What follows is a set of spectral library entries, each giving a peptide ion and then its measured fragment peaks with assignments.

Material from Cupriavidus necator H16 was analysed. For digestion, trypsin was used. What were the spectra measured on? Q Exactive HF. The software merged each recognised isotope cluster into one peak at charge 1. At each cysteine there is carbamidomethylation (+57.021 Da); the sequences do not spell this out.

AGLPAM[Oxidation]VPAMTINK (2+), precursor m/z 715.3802
104.054	3	immonium M
115.087	8	?
129.102	27	y1-H2O
130.087	9	y1-NH3
136.076	13	?
138.055	5	?
141.102	37	?
147.113	16	y1
155.118	3	?
169.097	53	?
186.124	4	?
187.145	3	?
197.128	4	?
209.094	4	?
211.360	4	?
211.383	6	?
215.140	3	?
219.081	11	?
219.117	12	?
226.119	13	?
228.135	3	?
235.292	2	?
242.150	7	b3
243.146	4	y2-H2O
244.130	9	y2-NH3
247.111	6	?
252.134	12	?
261.156	37	y2
296.161	3	?
297.155	3	?
300.139	8	int PAM
311.206	4	?
316.133	100	int PAM[Oxidation]
323.208	4	?
346.145	4	?
351.204	5	?
365.219	3	?
374.241	8	y3
380.193	3	?
382.244	3	?
383.122	3	?
383.171	11	?
387.206	15	?
401.186	12	int PAMT
415.201	34	int PAM[Oxidation]V
475.289	12	y4
496.256	6	?
514.269	3	int PAMTI
562.813	3	?
583.292	3	int PAM[Oxidation]VPA
606.325	7	y5
628.329	5	?
677.365	4	y6
757.388	3	y7-NH3
774.417	96	y7
815.378	3	?
873.486	20	y8
895.375	3	?
956.517	5	y9-CH4SO
1020.515	14	y9
1027.563	4	y10-CH4SO
1091.555	10	y10
1124.609	9	y11-CH4SO
1188.610	21	y11
Certainty: very strong, 99%

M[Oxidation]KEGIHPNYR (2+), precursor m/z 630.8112
101.071	4	?
110.072	31	immonium H
111.092	3	?
112.087	3	immonium R-NH3
129.102	81	?
129.113	4	immonium R
136.076	3	immonium Y
139.086	9	?
141.102	9	?
143.118	3	?
156.112	3	?
157.133	3	?
165.070	5	?
165.102	4	?
167.082	3	?
175.119	28	y1
184.108	19	int PN-CO
185.115	4	?
193.098	4	?
195.113	11	?
210.668	6	?
210.694	6	?
212.103	5	int PN
212.139	41	b2-CH4SO
212.161	3	?
240.135	4	?
258.128	4	b2-H2O
268.128	5	?
276.138	26	b2
286.140	6	?
296.125	5	?
308.172	6	int GIH
323.171	5	?
324.156	4	?
338.183	6	y2
341.181	10	b3-CH4SO
343.163	6	?
387.169	3	b3-H2O
398.203	3	b4-CH4SO
405.179	10	b3
419.201	3	?
428.249	3	int KEGI
435.198	5	y3-NH3
437.219	3	?
452.226	5	y3
462.206	3	b4
483.296	5	?
532.250	8	y4-NH3
547.293	5	a5
549.279	100	y4
575.286	5	b5
598.815	5	p-CH4SO++
620.350	5	?
648.345	16	b6-CH4SO
668.326	3	?
669.311	3	y5-NH3
684.356	4	?
686.337	57	y5
712.340	8	b6
799.422	10	y6
856.444	55	y7
967.463	9	?
985.485	52	y8
1113.581	4	y9
Certainty: very strong, 99%